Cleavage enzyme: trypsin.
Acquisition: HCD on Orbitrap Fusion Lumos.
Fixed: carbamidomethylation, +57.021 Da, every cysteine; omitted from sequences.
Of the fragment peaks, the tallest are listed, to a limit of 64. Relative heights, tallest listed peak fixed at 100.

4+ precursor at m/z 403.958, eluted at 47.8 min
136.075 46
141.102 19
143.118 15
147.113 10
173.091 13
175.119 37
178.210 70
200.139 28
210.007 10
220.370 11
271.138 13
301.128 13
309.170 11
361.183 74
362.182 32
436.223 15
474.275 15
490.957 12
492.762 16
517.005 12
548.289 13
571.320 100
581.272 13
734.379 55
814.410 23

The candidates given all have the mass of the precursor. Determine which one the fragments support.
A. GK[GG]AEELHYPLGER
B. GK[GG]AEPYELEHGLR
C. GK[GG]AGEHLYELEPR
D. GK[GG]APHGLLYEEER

A, GK[GG]AEELHYPLGER. Ion types: b and y; matched: 7 for A, 1 for B, 1 for C and 1 for D.

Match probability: 99%
Annotated peaks: 175.119 is y1 | 361.183 is y3 | 474.275 is y4 | 571.320 is y5 | 734.379 is y6 | 436.223 is y7^2 | 492.762 is y8^2 | 548.289 is y9-18^2 | 301.128 is int HY | 136.075 is Imm-Y